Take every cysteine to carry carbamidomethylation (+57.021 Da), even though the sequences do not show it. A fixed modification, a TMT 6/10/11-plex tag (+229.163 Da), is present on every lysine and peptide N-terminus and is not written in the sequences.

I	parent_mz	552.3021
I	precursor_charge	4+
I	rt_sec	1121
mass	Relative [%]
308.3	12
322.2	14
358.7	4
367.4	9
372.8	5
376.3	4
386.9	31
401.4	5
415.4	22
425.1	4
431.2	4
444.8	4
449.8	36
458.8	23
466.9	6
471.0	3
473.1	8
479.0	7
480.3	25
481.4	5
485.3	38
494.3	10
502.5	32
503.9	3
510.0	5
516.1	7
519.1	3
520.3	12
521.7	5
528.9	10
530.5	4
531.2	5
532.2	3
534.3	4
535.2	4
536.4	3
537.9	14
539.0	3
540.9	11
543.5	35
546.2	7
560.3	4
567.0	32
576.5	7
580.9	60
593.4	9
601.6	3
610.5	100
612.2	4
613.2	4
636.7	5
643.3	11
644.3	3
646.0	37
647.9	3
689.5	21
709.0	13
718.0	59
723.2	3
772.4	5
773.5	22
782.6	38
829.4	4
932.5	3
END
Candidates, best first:
* HLYEGSASESAEALRK [almost certain, 99%]
Chemical formula: C90[13C]8H158N24[15N]2O31; Monoisotopic mass: 2205.1795 Da; Matched intensity: 62%; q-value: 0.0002
Ion assignments: 322.2 -> b3++, 367.4 -> b1, 376.3 -> y1, 386.9 -> b4++, 415.4 -> b5++, 458.8 -> b6++ or y6++, 480.3 -> b2, 481.4 -> b2 isotope, 494.3 -> b7++, 502.5 -> y7++, 528.9 -> b8-H2O++, 537.9 -> b8++, 567.0 -> y8++, 593.4 -> b9-H2O++, 610.5 -> y9++, 643.3 -> b3, 644.3 -> b3 isotope, 646.0 -> y10++ or b10++, 689.5 -> y11++, 709.0 -> y12-H2O++, 718.0 -> y12++, 772.4 -> b4, 773.5 -> y13-H2O++, 782.6 -> y13++, 829.4 -> b5

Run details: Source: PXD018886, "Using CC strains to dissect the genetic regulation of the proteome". The sample originates from Mus musculus. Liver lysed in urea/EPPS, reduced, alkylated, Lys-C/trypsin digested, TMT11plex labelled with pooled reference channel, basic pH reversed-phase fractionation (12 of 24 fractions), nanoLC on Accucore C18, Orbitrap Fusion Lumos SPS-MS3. Experimental condition: material: liver; strain: Collaborative Cross inbred strains (mixed); mixed: 10 Collaborative Cross mice of both sexes plus pooled reference channel. The digesting enzyme was trypsin. Fragment spectra were generated by CID and measured on Orbitrap Fusion Lumos. The fragment scans are low resolution (about ±0.5 m/z).